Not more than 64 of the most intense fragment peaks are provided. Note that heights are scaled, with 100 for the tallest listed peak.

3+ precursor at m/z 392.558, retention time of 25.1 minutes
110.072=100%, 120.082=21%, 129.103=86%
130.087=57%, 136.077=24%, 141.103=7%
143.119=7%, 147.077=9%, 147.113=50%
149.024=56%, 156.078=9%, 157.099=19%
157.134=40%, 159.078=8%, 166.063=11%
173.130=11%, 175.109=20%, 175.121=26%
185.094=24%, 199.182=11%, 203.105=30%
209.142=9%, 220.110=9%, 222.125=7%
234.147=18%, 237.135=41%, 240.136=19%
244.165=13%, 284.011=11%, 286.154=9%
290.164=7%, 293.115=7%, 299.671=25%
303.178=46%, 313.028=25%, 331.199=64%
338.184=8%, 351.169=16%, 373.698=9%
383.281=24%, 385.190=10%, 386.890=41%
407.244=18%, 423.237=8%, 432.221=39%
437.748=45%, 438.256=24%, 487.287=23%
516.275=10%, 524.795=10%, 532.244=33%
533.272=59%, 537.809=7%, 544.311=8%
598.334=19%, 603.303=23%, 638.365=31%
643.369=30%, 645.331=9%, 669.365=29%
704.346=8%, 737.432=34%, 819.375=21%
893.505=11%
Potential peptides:
#1 TTVHVGIHPSK | high
Mods: none; Chemical formula: C52H86N16O15; Matched intensity: 42%; Precursor neutral mass: 1174.652 Da; Order not shown by the fragments: G6-H8
Annotated peaks:
- H immonium, 110.072
- y1-H2O, 129.103
- y3, 331.199
- y1-NH3, 130.087
- y1, 147.113
- y8++, 437.748
- y7, 737.432
- y6, 638.365
- b2, 203.105
- b2-H2O, 185.094
- y9++, 487.287
- a2, 175.109
- y3-H2O++, 157.099
- internal HVGI, 407.244
- y2, 234.147
- internal TVH, 338.184
- b8++, 423.237
- y10++, 537.809

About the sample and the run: The biological source of the sample is Homo sapiens. Precursor fragmentation: HCD.